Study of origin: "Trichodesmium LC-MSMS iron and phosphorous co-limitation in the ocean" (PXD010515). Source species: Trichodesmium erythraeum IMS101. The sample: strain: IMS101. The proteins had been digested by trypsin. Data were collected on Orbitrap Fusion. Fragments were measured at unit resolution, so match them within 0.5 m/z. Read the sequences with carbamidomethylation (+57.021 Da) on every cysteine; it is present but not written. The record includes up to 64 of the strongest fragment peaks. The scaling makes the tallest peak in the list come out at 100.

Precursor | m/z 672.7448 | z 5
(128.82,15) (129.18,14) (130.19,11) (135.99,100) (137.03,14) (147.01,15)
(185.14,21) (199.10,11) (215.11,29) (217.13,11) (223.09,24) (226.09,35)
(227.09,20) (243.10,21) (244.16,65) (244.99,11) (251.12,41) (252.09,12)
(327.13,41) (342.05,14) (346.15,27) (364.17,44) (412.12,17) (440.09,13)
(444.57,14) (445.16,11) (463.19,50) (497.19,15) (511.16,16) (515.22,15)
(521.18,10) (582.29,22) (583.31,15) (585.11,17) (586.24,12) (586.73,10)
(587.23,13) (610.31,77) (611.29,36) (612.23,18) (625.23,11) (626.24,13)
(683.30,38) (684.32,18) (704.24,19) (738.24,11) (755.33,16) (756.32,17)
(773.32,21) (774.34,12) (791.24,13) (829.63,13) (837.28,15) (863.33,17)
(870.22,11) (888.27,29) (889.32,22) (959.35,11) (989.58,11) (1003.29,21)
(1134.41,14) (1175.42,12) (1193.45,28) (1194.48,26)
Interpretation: HLIVFYTDASAHSLEKEPKPSYYPNDIPK (confidence 0.99)
Mods: none | Molecular formula: C156H231N37O46 | Share of listed intensity explained: 55% | Cleavages seen: 13 of 28 | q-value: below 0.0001 | Taxon: Trichodesmium erythraeum | Neutral mass: 3358.688 Da
What each peak is: immonium Y = 135.99, y1 = 147.01, a2 = 223.09, y2-H2O = 226.09, y2 = 244.16, b2 = 251.12, b3-H2O = 346.15, b3 = 364.17, b4 = 463.19, a5 = 582.29, y5 = 586.24, b5 = 610.31, b5 13C = 611.29, y6 = 683.30, y6 13C = 684.32, b6-H2O = 755.33, b6 = 773.32, b6 13C = 774.34, y23+++ = 863.33, y16++ = 959.35, b8 = 989.58, y17++ = 1003.29, y10 = 1193.45, y10 13C = 1194.48